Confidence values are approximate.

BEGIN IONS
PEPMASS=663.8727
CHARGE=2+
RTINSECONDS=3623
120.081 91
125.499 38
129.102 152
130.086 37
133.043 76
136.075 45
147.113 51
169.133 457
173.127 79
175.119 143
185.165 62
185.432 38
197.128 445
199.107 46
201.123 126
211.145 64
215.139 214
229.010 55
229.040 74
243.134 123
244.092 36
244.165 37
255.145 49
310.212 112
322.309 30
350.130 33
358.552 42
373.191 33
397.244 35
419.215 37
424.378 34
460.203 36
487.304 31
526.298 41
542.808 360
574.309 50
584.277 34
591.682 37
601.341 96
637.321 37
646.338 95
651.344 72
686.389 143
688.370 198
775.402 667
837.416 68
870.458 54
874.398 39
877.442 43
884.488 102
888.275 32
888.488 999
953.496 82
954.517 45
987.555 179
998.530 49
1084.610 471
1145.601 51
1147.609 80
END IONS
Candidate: LEPVLSSNLAQR, probability 99%
Molecular formula: C57H99N17O19
Error: +0.4 ppm
Explained intensity: 67%
Bonds covered: 8 of 11
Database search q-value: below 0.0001
Source protein: Ribosomal protein S6 kinase alpha-2 (RPS6KA2, Q15349)
Location: 711-722
Neutral mass: 1325.731 Da
Fragment ions:
m/z 175.12: y1
m/z 487.30: y4
m/z 601.34: y5
m/z 688.37: y6
m/z 775.40: y7
m/z 888.49: y8
m/z 987.56: y9
m/z 1084.61: y10
m/z 542.81: y10^2
m/z 243.13: b2
m/z 215.14: a2
m/z 169.13: internal PV-28
m/z 173.13: internal LS-28
m/z 197.13: internal PV
m/z 201.12: internal LS
m/z 310.21: internal PVL
m/z 397.24: internal PVLS

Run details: Organism(s): Homo sapiens. Conditions of this sample: material: frontal cortex; clinical group: Alzheimer's disease. The peptides result from digestion with trypsin. Instrument used: Orbitrap Eclipse. Fragmentation used: HCD.